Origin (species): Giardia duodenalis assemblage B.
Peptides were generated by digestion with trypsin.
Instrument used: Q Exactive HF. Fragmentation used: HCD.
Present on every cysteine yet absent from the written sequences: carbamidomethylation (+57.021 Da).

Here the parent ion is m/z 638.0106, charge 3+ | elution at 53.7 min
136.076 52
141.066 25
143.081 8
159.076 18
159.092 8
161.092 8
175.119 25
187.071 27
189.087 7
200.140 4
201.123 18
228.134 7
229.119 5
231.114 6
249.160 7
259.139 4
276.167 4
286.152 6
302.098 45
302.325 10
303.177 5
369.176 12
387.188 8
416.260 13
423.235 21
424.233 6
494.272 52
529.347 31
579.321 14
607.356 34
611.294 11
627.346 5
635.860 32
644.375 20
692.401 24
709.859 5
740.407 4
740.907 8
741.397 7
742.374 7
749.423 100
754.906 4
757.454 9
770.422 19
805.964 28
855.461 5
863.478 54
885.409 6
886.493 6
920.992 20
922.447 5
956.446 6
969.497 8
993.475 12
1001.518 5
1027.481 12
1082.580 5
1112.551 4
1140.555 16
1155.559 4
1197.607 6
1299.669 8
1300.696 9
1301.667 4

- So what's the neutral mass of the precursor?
  The expression (m/z − 1.00728) × 3 evaluates to 1911.010 Da.

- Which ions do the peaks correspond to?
  y1 +R at 175.119; y2 +Q at 303.177; y3 +L at 416.260; y4 +L at 529.347; y5 +D at 644.375; y6 +L at 757.454; y7 +E at 886.493; y8 +D at 1001.518; y9++ +R at 579.321; y10++ +L at 635.860; y11++ +I at 692.401; y12++ +N at 749.423; y13++ +I at 805.964; y14++ +D at 863.478; y15++ +D at 920.992; b2 +AD at 187.071; b3 +D at 302.098; b10 at 1155.559; y2-NH3 at 286.152; y5-NH3 at 627.346; y12-H2O++ at 740.407; y12-NH3++ at 740.907; a2 at 159.076; internal-IN-CO at 200.140; internal-DI-CO at 201.123; internal-IN at 228.134; internal-DI at 229.119

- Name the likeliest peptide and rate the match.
  1) ADDINILRDELDLLQR, 99%